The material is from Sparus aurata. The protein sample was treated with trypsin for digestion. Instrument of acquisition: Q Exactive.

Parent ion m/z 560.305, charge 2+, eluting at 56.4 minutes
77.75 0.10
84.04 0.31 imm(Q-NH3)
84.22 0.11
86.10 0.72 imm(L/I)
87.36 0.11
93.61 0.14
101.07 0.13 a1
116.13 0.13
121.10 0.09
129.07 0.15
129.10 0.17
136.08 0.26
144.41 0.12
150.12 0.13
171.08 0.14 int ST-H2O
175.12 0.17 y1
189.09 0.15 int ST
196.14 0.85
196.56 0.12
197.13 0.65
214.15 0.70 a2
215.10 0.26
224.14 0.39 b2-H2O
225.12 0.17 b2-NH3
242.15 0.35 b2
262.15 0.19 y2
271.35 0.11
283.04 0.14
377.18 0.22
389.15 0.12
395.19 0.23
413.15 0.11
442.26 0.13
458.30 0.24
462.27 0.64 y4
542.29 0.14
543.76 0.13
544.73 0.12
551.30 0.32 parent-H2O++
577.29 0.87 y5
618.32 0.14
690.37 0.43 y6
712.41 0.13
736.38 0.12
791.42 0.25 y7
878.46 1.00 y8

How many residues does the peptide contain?
10 residues.

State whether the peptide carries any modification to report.
No.

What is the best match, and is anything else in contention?
QLSTLDSLSR
Reliability: 99%
Next best: n/a

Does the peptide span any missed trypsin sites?
The peptide contains none.

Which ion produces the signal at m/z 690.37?
The peak at m/z 690.37 comes from y6, that is, the last 6 residues (LDSLSR), charge 1+.